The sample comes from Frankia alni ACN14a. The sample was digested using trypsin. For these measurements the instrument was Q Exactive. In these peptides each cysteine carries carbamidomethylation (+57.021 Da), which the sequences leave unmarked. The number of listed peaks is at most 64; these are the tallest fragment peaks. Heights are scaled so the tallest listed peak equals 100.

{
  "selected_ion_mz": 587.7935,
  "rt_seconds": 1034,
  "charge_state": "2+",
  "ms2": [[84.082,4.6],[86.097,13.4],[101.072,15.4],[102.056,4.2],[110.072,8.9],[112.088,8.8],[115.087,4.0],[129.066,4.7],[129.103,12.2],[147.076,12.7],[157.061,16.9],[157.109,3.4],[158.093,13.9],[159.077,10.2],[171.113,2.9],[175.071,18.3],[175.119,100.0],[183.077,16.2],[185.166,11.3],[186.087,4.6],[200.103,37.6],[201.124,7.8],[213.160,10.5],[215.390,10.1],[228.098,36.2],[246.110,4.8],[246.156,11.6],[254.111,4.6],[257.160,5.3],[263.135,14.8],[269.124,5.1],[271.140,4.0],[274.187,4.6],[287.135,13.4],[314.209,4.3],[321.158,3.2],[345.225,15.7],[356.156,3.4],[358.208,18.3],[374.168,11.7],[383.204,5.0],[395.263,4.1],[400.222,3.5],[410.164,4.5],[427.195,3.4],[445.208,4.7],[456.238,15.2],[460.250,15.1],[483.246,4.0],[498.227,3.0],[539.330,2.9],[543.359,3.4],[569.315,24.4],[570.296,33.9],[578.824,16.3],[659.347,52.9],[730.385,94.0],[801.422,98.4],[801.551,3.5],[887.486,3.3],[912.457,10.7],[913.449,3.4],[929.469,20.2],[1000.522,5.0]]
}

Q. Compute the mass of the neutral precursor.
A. The calculation (m/z − 1.00728) × 2 returns 1173.572 Da.

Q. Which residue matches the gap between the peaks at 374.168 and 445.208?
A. Gap of 71.040 observed, consistent with residue mass 71.037 for alanine (A).

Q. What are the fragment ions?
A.
mz,ion
175.12,y1
274.19,y2
345.23,y3
460.25,y4
659.35,y6
730.39,y7
801.42,y8
1000.52,y10
175.07,b2
246.11,b3
374.17,b4
445.21,b5
157.11,y1-H2O
158.09,y1-NH3
257.16,y2-NH3
570.30,y5-H2O
912.46,y9-NH3
456.24,y9-H2O++
157.06,b2-H2O
228.10,b3-H2O
356.16,b4-H2O
427.20,b5-H2O
498.23,b6-H2O
147.08,a2
159.08,SA internal
171.11,AV internal
200.10,AQ internal
269.12,SAQ-H2O internal
271.14,AQA internal
287.14,SAQ internal
101.07,Imm-Q
112.09,Imm-R-NH3

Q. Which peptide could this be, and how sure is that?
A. {"SSAQAAAQDAVR": "99%"}

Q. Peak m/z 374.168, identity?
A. m/z 374.168, ion b4, the first 4 residues (SSAQ), charge 1+.

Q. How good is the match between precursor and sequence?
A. Calculated m/z: 587.7942; error: -1.2 ppm.

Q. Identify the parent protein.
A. Uncharacterized protein (FRAAL5572, Q0REA5), residues 327 to 338.